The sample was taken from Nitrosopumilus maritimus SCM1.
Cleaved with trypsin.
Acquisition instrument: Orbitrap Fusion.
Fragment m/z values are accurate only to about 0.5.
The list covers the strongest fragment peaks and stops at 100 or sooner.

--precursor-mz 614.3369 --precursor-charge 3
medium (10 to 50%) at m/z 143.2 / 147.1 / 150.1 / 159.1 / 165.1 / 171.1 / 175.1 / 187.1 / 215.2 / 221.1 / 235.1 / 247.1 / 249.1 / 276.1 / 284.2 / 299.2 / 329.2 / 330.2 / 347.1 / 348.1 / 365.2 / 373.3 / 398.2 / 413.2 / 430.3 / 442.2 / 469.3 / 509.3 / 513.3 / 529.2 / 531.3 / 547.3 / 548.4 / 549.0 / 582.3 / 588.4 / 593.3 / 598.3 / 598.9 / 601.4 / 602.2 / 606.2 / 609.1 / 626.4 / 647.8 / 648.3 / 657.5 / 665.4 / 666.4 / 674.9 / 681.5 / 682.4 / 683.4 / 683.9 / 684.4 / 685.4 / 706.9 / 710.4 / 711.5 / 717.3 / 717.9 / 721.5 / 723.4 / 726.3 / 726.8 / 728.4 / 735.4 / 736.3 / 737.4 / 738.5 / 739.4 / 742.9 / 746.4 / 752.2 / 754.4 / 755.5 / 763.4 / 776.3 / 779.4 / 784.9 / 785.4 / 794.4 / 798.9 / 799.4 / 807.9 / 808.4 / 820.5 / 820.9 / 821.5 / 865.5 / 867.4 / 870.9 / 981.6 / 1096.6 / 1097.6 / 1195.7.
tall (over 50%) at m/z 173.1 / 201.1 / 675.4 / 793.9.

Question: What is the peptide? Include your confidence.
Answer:
  VTFQAVVDNLATIANHK (confidence 99%)

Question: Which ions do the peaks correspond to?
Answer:
147.1,y1
284.2,y2
398.2,y3
469.3,y4
582.3,y5
683.4,y6
754.4,y7
981.6,y9
1096.6,y10
549.0,y10 2+
1195.7,y11
598.3,y11 2+
648.3,y12 2+
820.9,y15 2+
201.1,b2
547.3,b5
779.4,b15 2+
665.4,y6-H2O
666.4,y6-NH3
737.4,y7-NH3
330.2,b3-H2O
728.4,b7-NH3
173.1,a2
755.5,y7 isotope
1097.6,y10 isotope

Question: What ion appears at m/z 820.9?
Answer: m/z 820.9 is identified as y15 2+, representing the last 15 residues (FQAVVDNLATIANHK), charge 2+.

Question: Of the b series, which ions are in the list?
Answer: b2, b5 and b15.

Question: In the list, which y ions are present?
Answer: y1, y2, y3, y4, y5, y6, y7, y9, y10, y11, y12 and y15.